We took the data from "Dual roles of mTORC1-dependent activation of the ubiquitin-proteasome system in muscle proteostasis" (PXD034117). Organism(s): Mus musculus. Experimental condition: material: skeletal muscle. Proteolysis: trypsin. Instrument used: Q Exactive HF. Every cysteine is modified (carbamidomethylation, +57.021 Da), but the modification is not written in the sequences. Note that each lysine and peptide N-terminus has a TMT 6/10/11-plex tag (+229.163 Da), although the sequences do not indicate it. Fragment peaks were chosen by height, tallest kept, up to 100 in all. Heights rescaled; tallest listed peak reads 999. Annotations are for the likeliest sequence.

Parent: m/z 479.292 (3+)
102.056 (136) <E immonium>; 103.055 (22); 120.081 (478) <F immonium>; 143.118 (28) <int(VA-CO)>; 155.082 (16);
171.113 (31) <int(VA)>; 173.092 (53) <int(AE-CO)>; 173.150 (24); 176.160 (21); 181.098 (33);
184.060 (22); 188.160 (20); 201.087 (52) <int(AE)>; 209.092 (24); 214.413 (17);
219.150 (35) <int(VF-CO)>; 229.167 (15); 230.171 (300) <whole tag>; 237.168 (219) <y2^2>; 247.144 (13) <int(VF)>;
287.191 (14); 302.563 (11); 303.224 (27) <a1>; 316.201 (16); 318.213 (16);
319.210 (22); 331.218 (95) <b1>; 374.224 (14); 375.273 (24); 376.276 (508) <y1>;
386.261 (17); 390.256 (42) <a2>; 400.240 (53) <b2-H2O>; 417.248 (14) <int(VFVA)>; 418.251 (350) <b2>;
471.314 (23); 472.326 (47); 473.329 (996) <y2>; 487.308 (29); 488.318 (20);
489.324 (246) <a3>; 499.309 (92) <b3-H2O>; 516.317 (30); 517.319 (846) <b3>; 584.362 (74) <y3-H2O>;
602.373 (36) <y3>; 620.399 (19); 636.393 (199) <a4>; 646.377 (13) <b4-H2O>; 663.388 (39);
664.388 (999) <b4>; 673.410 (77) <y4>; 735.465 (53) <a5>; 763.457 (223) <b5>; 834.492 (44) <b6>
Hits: {"TSVFVAEPK": 0.99}
PTMs: only the fixed ones | Molecular formula: C61[13C]8H112N12[15N]2O18 | Calculated mass: 1434.8488 Da | Matched intensity: 92% | Bond coverage: 8 of 8 | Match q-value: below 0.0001 | Residues the ladder does not order: none